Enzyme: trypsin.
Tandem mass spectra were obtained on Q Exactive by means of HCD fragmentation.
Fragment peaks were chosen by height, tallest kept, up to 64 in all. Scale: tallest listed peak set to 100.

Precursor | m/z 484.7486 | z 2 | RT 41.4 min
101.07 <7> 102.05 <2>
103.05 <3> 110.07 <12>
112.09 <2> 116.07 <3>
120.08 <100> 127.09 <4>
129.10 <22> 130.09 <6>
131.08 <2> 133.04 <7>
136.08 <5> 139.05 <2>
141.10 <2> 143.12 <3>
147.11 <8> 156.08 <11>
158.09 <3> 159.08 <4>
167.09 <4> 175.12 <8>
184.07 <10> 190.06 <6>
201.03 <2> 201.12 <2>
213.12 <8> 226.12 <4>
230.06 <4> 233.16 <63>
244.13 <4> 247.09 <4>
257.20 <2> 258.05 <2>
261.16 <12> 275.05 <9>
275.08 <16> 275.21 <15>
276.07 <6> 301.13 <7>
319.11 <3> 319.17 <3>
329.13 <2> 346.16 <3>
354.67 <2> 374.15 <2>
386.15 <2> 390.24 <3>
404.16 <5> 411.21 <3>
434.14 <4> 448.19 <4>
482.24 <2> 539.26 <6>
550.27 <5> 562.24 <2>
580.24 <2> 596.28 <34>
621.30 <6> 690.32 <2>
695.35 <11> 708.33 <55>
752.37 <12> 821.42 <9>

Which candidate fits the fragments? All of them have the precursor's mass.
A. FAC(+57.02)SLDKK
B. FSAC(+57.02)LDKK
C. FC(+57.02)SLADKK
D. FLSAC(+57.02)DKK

It's D: FLSAC(+57.02)DKK. Matches among the b and y ions: 5 for A, 5 for B, 5 for C and 10 for D.

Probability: 99%
Assigned peaks: imm F = 120.08, a2 = 233.16, y6 = 708.33, y1-H2O = 129.10, y2 = 275.21, b2 = 261.16, y7 = 821.42, y1 = 147.11, imm C(cam) = 133.04, y1-NH3 = 130.09, internal C(+57.02)D = 276.07, y5 = 621.30, y4 = 550.27, internal C(+57.02)DK = 404.16, internal SAC(+57.02)D = 434.14, internal DK = 244.13, internal SA = 159.08, y3 = 390.24, y6-NH3 2+ = 346.16, internal SAC(+57.02) = 319.11, y7 2+ = 411.21, internal SA-CO = 131.08, internal LS = 201.12, y2-H2O = 257.20, y6-H2O = 690.32, y6 2+ = 354.67